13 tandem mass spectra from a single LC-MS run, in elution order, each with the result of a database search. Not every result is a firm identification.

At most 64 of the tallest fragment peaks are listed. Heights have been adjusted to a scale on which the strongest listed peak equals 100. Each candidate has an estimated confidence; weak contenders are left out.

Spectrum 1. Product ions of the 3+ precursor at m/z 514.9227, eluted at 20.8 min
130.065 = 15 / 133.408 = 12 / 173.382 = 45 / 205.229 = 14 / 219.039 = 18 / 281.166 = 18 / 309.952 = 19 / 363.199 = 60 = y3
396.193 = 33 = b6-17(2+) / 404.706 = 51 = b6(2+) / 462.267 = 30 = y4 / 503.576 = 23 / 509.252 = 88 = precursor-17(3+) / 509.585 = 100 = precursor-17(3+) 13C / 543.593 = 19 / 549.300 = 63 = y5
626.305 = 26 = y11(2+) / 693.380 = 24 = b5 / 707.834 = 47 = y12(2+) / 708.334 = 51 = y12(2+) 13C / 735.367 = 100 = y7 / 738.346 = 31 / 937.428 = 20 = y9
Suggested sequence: KYKWSN[+0.9840]GESVTSR (firm)
Formula: C67H103N19O23 | Explained intensity: 76% | Protein match: Periplasmic oligopeptide-binding protein (oppA, A0A0D8FXN5)

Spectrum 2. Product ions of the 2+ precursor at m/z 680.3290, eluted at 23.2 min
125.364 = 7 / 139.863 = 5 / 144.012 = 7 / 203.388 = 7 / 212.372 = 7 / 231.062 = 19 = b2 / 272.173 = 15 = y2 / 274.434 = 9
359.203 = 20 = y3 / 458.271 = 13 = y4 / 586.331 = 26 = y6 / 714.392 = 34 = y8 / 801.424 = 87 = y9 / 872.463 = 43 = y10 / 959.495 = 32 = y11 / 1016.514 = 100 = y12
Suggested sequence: DDIGSASGAGAVSPR (firm)
Formula: C54H90N18O23 | Explained intensity: 90% | Protein match: Potassium-transporting ATPase ATP-binding subunit (kdpB1, A0A0D8FTC7)

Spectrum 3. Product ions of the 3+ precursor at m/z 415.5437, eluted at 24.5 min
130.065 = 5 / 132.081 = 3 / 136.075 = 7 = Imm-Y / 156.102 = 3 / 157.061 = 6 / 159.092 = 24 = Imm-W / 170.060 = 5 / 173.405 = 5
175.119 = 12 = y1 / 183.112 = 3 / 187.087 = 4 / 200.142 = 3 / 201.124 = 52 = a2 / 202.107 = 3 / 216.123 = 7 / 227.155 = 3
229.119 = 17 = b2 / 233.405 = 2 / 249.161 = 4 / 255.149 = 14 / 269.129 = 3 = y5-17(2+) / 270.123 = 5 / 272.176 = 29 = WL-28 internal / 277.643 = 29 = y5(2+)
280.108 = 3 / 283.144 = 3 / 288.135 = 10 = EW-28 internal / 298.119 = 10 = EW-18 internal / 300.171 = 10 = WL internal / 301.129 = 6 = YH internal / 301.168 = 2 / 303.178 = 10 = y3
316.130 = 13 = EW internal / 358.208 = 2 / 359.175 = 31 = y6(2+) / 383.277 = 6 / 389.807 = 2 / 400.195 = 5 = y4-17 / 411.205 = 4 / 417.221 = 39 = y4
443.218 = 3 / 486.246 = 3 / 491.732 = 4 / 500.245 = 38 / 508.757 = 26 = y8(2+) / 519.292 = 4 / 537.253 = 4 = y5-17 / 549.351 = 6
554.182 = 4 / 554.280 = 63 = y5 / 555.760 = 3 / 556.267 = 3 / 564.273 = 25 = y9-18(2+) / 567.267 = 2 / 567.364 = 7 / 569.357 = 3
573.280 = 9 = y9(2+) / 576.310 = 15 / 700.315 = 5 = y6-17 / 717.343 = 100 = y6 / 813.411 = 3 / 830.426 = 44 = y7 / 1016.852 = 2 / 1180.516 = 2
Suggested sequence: VEWLYHNGAR (firm)
Formula: C57H81N17O15 | Explained intensity: 75% | Protein match: p-aminobenzoate N-oxygenase AurF (FEAC_14740, A0A0D8FUP8)

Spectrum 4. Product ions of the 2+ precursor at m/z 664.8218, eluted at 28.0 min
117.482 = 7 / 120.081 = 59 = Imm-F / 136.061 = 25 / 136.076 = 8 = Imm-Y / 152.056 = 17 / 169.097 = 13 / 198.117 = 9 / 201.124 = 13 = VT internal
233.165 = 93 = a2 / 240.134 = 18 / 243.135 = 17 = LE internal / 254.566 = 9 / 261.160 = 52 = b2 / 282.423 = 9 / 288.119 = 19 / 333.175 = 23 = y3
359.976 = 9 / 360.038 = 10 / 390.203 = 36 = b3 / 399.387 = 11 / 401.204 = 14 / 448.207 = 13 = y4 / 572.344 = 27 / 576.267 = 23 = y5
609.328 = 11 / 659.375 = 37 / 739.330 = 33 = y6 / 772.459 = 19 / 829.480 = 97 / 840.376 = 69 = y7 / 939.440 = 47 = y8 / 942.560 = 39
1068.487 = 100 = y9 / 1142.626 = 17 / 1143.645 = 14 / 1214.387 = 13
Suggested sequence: FLEVTYQN[+0.9840]GEK (firm)
Formula: C60H89N13O21 | Explained intensity: 57% | Protein match: AAA ATPase forming ring-shaped complexes (mpa, A0A0D8FXC0)

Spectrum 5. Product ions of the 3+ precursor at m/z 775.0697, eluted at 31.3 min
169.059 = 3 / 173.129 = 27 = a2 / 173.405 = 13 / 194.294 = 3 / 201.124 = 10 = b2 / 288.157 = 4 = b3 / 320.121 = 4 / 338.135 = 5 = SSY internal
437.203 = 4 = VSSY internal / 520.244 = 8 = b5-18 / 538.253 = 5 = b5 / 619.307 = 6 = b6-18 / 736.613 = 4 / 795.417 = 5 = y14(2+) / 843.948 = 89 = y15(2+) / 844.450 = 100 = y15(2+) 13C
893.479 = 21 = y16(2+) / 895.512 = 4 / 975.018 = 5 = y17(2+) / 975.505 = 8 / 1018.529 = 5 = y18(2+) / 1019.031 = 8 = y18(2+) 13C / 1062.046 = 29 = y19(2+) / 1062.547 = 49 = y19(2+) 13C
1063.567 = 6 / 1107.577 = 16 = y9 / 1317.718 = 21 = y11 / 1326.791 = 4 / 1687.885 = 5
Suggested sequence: TVSSYVPSNAPIPDHEVIIER (good)
Formula: C103H163N27O34 | Explained intensity: 88% | Protein match: Translation initiation factor IF-2 (infB, A0A0D8FYI4)

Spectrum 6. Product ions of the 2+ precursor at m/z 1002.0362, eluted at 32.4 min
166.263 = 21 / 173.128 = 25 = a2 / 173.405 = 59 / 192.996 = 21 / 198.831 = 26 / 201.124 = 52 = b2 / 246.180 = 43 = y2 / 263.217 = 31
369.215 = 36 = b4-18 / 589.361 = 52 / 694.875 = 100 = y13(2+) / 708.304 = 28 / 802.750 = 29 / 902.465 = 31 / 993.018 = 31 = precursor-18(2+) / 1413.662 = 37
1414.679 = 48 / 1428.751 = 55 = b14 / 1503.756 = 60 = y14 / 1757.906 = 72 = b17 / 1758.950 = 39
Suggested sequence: TVSVIN[+0.9840]GATDRVVDTIDVK (good)
Formula: C85H147N23O32 | Explained intensity: 53% | Protein match: YncE family protein (FEAC_11740, A0A0D8FUT1)

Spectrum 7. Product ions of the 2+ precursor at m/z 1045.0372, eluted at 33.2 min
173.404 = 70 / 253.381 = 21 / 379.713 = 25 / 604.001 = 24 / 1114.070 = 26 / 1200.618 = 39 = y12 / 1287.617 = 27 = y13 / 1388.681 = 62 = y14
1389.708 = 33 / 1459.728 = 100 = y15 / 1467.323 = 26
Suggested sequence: ISTGATVATSSSSGYGTILTSK (tentative)

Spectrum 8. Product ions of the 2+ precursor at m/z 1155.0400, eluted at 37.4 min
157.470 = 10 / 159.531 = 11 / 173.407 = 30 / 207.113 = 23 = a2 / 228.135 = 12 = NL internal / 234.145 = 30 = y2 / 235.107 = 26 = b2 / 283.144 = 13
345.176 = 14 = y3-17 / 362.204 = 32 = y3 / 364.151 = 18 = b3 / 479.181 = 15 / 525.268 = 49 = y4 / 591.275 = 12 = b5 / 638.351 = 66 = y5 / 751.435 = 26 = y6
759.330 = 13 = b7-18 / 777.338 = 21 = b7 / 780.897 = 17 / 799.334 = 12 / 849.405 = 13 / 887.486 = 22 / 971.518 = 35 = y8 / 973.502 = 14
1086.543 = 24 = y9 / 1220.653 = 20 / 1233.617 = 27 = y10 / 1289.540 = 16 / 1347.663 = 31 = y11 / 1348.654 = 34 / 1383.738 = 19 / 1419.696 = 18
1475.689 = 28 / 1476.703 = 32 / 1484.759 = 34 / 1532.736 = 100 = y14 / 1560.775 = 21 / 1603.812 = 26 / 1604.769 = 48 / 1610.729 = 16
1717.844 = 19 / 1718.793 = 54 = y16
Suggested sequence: AYENLN[+0.9840]AGGANFDGYILYQSK (tentative) / AYENLNAGGAN[+0.9840]FDGYILYQSK (speculative) / AYEN[+0.9840]LNAGGANFDGYILYQSK (speculative)
Protein match: Uncharacterized protein (FEAC_23670, A0A0D8FRH9)

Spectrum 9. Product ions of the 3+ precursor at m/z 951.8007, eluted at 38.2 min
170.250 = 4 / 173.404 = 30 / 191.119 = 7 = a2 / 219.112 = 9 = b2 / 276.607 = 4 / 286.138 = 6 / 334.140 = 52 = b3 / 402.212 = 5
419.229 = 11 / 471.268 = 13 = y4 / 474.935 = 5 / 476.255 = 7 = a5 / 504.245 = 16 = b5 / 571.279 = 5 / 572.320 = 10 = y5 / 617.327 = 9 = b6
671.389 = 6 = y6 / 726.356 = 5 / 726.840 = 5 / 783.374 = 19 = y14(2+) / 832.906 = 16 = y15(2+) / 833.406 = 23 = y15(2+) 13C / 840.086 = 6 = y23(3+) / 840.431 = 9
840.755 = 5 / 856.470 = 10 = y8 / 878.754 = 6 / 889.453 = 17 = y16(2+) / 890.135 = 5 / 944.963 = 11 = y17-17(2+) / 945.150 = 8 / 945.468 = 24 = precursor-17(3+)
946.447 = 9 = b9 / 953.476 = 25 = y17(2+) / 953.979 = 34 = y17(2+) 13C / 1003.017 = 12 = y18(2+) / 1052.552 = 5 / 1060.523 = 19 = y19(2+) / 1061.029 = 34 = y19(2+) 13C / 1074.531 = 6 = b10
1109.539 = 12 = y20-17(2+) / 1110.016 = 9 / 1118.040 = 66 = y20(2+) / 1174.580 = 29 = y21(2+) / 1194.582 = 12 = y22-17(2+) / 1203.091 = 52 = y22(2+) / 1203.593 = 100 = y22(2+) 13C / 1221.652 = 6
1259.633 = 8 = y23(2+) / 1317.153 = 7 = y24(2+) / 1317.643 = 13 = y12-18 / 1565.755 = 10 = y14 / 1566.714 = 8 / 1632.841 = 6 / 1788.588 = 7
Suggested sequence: FADLGIDDVQIVDDDLNHGQVTPQAR at M+2 (firm)
Formula: C122H191N35O44 | Explained intensity: 82% | Protein match: Chromosome partition protein Smc (smc4, A0A0D8FQF5)

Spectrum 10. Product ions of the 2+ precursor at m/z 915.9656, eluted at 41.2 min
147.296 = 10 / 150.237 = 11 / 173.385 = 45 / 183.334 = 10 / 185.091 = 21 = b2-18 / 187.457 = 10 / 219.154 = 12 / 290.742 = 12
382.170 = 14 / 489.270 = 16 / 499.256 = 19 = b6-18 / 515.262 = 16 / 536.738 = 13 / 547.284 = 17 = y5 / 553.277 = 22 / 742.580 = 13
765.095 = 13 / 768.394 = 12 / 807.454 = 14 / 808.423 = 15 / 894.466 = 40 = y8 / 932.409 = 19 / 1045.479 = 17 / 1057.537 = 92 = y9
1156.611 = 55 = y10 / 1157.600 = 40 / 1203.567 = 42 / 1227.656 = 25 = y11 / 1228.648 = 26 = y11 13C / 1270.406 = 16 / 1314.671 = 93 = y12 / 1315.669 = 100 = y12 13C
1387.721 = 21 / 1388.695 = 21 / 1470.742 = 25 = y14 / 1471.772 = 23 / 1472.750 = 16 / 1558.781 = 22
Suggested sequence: TTASGVSAVYSFLNSQAK (good)
Formula: C80H127N21O28 | Explained intensity: 51% | Protein match: Bacterial extracellular solute-binding protein (FEAC_09250, A0A0D8FVB3)

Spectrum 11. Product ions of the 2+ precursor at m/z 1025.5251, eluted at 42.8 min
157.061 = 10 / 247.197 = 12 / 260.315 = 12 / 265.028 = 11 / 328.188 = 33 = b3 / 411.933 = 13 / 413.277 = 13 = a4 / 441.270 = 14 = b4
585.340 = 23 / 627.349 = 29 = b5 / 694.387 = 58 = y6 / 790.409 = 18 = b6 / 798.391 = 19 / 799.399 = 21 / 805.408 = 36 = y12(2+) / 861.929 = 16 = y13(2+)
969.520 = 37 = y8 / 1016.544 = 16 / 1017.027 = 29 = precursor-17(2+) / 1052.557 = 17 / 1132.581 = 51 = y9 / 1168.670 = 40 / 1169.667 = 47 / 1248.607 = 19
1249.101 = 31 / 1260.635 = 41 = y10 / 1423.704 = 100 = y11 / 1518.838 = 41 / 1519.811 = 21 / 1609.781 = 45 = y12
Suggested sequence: LDVLWYQYFQPAHLEK (good)
Formula: C100H140N22O25 | Explained intensity: 59% | Protein match: Superoxide dismutase [Ni] (sodN, A0A0D8FWJ3)

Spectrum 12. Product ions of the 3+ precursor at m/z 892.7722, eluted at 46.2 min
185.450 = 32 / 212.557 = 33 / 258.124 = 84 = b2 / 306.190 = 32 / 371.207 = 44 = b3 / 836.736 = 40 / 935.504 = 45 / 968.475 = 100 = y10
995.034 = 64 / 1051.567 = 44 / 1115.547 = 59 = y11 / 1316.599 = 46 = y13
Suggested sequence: AWIADGSYPLLATSNFGASFDVASSK at M+1 (tentative)

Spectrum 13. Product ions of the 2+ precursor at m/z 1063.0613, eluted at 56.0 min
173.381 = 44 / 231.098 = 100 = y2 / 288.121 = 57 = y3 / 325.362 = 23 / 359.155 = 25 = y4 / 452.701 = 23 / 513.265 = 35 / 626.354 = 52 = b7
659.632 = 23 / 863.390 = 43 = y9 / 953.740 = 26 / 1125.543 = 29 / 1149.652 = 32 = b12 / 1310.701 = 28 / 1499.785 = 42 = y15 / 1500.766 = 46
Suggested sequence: AAELGLAPLAEIIGYGQVAGPD (good)
Formula: C96H153N23O31 | Explained intensity: 56% | Protein match: Probable acetyl-CoA acetyltransferase (FEAC_16510, A0A0D8FTW0)

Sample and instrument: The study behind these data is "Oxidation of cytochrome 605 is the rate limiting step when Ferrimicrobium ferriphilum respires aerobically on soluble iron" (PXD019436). The specimen is from Ferrimicrobium acidiphilum DSM 19497. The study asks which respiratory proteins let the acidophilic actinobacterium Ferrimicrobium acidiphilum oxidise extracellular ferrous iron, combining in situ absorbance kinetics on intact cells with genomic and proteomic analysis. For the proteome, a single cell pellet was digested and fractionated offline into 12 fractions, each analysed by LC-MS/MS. Cells lysed in 1% SDS with sonication, reduced with TCEP, alkylated with iodoacetamide, chloroform-methanol precipitated, trypsin digested, SepPak cleaned, basic reverse phase fractionated into 12 fractions; nano C18 LC on Orbitrap Fusion, DDA HCD. The proteins were cleaved with trypsin. Which instrument and fragmentation? Orbitrap Fusion and HCD.